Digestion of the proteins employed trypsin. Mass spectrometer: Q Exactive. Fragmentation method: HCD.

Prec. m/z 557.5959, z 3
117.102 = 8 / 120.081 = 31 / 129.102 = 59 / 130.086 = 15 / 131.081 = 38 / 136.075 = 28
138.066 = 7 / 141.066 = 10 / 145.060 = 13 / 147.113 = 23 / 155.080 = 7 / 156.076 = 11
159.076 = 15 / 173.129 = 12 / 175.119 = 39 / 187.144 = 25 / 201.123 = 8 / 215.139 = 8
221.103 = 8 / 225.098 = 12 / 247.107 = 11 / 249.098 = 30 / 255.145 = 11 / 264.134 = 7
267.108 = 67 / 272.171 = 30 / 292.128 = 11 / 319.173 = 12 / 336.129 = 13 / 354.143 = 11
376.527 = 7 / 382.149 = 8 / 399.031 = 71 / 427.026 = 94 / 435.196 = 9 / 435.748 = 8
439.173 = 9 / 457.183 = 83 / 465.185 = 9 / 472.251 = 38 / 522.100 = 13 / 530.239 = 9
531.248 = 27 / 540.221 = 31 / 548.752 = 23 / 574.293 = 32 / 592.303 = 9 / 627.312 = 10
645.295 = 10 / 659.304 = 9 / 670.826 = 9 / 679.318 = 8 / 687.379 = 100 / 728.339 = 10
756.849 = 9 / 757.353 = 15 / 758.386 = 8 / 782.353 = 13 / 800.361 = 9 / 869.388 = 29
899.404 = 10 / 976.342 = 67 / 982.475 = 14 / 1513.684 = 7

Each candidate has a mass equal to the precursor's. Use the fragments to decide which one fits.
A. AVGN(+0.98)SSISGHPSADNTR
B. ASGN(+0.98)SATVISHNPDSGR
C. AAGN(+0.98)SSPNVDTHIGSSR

B
b and y ion matches: 2 for A, 14 for B and 2 for C.

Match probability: 98%
Ions assigned: 131.081 a2 | 141.066 b2-H2O | 159.076 b2 | 175.119 y1 | 319.173 y3 | 435.196 y8²⁺ | 531.248 y5 | 627.312 y12²⁺ | 645.295 y6 | 670.826 y13²⁺ | 728.339 y14²⁺ | 756.849 y15²⁺ | 757.353 y15²⁺ M+1 | 782.353 y7 | 800.361 y16²⁺ | 869.388 y8 | 982.475 y9